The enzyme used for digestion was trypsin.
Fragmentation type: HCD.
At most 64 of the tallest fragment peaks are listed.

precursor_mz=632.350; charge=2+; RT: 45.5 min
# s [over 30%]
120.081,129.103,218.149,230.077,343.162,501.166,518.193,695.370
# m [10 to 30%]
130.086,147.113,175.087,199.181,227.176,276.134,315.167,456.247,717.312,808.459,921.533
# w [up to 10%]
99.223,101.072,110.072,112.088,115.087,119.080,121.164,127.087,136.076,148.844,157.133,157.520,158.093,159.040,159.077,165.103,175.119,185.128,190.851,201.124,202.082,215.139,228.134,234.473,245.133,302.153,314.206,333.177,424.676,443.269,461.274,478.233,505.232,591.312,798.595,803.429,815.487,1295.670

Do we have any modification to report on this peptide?
Yes. Mods: carbamylation on the N-terminus.

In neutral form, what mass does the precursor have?
By the relation M = (m/z − 1.00728) × 2, M is 1262.685 Da.

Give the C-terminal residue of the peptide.
That is lysine (K).

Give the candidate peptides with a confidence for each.
[+43.0058]-DALLLSFKDAK, firm, 99%

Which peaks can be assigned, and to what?
230.077 (b2) | 343.162 (b3) | 129.103 (y1-H2O) | 695.370 (y6) | 120.081 (imm. F) | 218.149 (y2) | 808.459 (y7) | 315.167 (a3) | 147.113 (y1) | 199.181 (internal LL-CO) | 921.533 (y8) | 227.176 (internal LL) | 130.086 (y1-NH3) | 456.247 (b4) | 461.274 (y4) | 159.040 (b1) | 333.177 (y3) | 201.124 (y2-NH3) | 185.128 (internal AL) | 157.133 (internal AL-CO) | 478.233 (internal SFKD) | 591.312 (y5-NH3) | 202.082 (a2) | 803.429 (b7) | 314.206 (internal LLS)

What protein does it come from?
Cleavage and polyadenylation specificity factor subunit 1 (CPSF1, Q10570), residues 92 to 102.